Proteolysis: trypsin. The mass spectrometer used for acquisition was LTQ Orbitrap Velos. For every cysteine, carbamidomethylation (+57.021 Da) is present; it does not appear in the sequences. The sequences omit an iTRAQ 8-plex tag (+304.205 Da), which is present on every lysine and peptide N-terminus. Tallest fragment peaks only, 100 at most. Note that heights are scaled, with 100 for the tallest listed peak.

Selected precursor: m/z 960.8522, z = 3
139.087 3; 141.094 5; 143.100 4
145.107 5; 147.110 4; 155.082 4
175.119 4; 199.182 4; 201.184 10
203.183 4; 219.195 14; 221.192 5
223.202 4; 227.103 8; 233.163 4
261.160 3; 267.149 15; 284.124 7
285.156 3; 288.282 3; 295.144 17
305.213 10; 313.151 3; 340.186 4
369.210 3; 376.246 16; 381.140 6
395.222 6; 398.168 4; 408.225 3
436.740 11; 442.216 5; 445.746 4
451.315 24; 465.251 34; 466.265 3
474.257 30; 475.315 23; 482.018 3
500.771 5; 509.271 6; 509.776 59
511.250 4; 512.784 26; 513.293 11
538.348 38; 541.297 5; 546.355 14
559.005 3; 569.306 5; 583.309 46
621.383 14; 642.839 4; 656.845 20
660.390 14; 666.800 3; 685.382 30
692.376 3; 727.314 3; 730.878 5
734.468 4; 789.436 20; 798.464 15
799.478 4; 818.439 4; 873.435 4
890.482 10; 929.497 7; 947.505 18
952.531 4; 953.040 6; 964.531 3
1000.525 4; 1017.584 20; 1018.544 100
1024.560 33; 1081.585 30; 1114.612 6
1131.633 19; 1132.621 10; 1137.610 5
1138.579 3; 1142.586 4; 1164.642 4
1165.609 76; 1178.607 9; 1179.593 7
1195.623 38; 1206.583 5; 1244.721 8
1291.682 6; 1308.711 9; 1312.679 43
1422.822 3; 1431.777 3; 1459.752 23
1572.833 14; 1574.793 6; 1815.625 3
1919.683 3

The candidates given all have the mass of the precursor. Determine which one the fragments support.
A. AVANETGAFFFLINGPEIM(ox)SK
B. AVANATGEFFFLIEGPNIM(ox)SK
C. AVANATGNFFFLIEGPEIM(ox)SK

Select A (AVANETGAFFFLINGPEIM(ox)SK). Matches among the b and y ions: 22 for A, 15 for B and 12 for C.

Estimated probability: 0.99
Ions assigned: y1 451.315 | y2 538.348 | y3 685.382 | y4 798.464 | y6 1024.560 | y6²⁺ 512.784 | y7 1081.585 | y7²⁺ 541.297 | y8 1195.623 | y9 1308.711 | b1 376.246 | b2 475.315 | b3 546.355 | b4 660.390 | b5 789.436 | b6 890.482 | b7 947.505 | b8 1018.544 | b9 1165.609 | b10 1312.679 | b11 1459.752 | b12 1572.833 | y2-NH3²⁺ 261.160 | y3-CH4SO 621.383 | y4-CH4SO 734.468 | y7-CH4SO 1017.584 | y8-CH4SO 1131.633 | y8-NH3 1178.607 | y9-NH3 1291.682 | b7-H2O 929.497 | b8-H2O 1000.525 | a9 1137.610 | int. GP 155.082 | int. PE 227.103 | int. FF-CO 267.149 | int. GPE 284.124 | int. VAN 285.156 | int. FF 295.144 | int. PEI 340.186 | int. NGPE 398.168 | int. FFL 408.225 | cleaved tag 305.213